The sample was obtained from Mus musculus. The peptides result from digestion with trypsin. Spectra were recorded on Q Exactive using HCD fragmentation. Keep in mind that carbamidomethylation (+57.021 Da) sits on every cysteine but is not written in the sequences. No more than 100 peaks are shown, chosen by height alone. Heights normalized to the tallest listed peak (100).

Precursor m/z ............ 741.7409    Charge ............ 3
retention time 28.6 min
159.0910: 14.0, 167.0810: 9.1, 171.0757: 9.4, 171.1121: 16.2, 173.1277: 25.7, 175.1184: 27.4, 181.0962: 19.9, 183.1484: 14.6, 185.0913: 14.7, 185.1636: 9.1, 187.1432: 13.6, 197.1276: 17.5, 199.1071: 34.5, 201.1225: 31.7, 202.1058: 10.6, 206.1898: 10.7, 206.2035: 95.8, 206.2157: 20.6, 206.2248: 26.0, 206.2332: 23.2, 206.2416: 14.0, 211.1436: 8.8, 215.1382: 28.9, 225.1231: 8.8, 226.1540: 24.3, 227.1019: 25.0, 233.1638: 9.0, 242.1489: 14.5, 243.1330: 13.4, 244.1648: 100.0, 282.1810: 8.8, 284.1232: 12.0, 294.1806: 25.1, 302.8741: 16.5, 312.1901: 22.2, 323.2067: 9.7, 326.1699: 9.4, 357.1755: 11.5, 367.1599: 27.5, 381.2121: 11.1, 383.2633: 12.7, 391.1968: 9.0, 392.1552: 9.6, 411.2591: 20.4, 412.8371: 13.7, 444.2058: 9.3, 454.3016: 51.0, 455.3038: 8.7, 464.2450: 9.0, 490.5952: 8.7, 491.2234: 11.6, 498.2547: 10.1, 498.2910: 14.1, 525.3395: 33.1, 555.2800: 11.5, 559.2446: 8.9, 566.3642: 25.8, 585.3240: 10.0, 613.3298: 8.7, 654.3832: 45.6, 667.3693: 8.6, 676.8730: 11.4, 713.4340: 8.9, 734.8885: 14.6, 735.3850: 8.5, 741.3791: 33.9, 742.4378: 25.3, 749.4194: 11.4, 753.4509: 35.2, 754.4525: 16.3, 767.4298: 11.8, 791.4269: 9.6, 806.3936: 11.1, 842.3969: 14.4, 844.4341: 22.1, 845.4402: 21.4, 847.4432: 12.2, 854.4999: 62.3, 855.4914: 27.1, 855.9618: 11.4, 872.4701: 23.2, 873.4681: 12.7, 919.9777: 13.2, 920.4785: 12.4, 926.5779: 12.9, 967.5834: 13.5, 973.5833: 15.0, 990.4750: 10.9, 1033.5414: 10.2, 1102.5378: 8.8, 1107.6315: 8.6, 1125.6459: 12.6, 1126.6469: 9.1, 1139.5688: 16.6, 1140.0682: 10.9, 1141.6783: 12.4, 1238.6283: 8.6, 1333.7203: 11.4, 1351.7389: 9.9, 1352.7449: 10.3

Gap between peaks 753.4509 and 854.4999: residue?
The interval measures 101.0490 and matches threonine (T), residue mass 101.0477.

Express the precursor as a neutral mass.
From (m/z − 1.00728) × 3 we get 2222.201 Da.

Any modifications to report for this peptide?
No, none to report.

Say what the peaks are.
- 244.1648: y2
- 454.3016: y4
- 525.3395: y5
- 654.3832: y6
- 753.4509: y7
- 854.4999: y8
- 967.5834: y9
- 1125.6459: y11
- 1351.7389: y13
- 199.1071: b2
- 312.1901: b3
- 411.2591: b4
- 498.2910: b5
- 585.3240: b6
- 872.4701: b9
- 226.1540: y2-H2O
- 1107.6315: y11-H2O
- 1333.7203: y13-H2O
- 667.3693: y13-H2O^2+
- 181.0962: b2-H2O
- 294.1806: b3-H2O
- 767.4298: b8-H2O
- 1238.6283: b13-H2O
- 171.1121: a2
- 383.2633: a4
- 282.1810: int. APL
- 284.1232: int. PEG
- 498.2547: int. PEGTL
- 455.3038: y4 iso1
- 754.4525: y7 iso1
- 873.4681: b9 iso1
- 1126.6469: y11 iso1
- 1352.7449: y13 iso1

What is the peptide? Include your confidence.
#1 PTLVSSSLSPEGTLTVEAPLPK [secure]

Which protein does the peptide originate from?
Heat shock protein beta-1 (Hspb1, P14602), residues 154 to 175.

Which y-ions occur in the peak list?
y2, y4, y5, y6, y7, y8, y9, y11 and y13.

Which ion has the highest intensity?
The identity of the m/z 244.1648 peak is y2: the last 2 residues (PK), charge 1+.